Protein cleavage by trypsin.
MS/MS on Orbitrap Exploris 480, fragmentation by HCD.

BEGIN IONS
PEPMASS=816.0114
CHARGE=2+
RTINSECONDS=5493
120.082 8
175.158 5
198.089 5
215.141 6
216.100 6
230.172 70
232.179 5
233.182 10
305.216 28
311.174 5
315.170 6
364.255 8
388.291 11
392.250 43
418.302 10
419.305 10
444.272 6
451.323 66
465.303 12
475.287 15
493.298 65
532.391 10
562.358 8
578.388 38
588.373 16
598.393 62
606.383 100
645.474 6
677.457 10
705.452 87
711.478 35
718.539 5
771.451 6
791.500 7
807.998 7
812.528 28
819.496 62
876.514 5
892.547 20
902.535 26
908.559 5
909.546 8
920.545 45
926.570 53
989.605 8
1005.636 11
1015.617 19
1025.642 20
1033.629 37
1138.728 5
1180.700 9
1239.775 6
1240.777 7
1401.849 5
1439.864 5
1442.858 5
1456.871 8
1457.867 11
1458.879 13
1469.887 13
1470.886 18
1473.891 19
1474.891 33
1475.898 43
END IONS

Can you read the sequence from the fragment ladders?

Precursor (2+) at m/z 816.0114: neutral mass 1630.008 Da.

Reading the y ions from the C-terminus, with water plus a proton (19.018) as the start:
y1 451.323: +432.305 = K(+304.21)
y2 598.393: +147.070 = F
y3 711.478: +113.085 = L/I
y4 812.528: +101.050 = T
y5 926.570: +114.042 = N
y6 1025.642: +99.072 = V
y7 1138.728: +113.086 = L/I
y8 1239.775: +101.047 = T
From the final y ion to the full peptide (MH+): 391.24 = S with the terminal +304.21

With a proton (1.007) as the starting point, the b ladder from the N-terminus reads:
b1 392.250: +391.243 = S with the terminal +304.21
b2 493.298: +101.048 = T
b3 606.383: +113.085 = L/I
b4 705.452: +99.069 = V
b5 819.496: +114.044 = N
b6 920.545: +101.049 = T
b7 1033.629: +113.084 = L/I
b8 1180.700: +147.071 = F
Remaining mass between the last b ion and MH+ - H2O: 432.30 = K(+304.21)

For the matched peptide, [TMTpro]-STLVNTLFK[TMTpro], the calculated mass is 1629.995 Da. The ladders do not distinguish L from I.

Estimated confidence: 0.99
Ion assignments: 606.383 -> b3 | 705.452 -> b4 | 451.323 -> y1 | 493.298 -> b2 | 819.496 -> b5 | 598.393 -> y2 | 926.570 -> y5 | 920.545 -> b6 | 392.250 -> b1 | 578.388 -> a3 | 1033.629 -> b7 | 711.478 -> y3 | 812.528 -> y4 | 305.216 -> intact tag | 902.535 -> b6-H2O | 1025.642 -> y6 | 892.547 -> a6 | 1015.617 -> b7-H2O | 588.373 -> b3-H2O | 475.287 -> b2-H2O | 465.303 -> a2 | 1005.636 -> a7 | 677.457 -> a4 | 1180.700 -> b8 | 120.082 -> imm. F | 909.546 -> y5-NH3 | 364.255 -> a1 | 791.500 -> a5 | 1240.777 -> y8 M+1 | 215.141 -> internal-TL | 1239.775 -> y8 | 216.100 -> internal-NT | 315.170 -> internal-VNT | 1138.728 -> y7 | 198.089 -> internal-NT-H2O | 908.559 -> y5-H2O